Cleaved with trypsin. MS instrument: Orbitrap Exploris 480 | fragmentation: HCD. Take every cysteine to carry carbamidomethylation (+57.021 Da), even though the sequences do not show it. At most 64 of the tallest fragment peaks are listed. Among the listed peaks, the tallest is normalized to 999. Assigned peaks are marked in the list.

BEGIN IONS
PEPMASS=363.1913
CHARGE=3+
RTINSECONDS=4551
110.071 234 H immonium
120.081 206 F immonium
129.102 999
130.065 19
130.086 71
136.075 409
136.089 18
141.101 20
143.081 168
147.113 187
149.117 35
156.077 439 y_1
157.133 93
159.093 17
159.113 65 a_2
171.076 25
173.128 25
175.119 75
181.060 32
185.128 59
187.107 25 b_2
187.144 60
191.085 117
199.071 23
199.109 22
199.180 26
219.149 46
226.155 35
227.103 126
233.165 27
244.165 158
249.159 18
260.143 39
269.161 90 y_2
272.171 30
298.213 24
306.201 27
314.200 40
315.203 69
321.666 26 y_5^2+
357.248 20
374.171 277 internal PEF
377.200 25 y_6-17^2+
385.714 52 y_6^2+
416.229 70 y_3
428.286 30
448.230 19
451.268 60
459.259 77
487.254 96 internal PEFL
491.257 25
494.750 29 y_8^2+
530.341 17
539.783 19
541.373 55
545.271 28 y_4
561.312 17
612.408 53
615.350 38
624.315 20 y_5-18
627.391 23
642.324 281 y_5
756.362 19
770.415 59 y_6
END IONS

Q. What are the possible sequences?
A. VSMKPEFLH, probability 99%

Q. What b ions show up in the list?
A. b2.

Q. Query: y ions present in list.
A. y1, y2, y3, y4, y5, y6 and y8.

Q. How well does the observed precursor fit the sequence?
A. Expected m/z 363.1917; deviation -1.0 ppm.

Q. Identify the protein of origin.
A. Uridine 5'-monophosphate synthase (Umps, P13439), residues 406 to 414.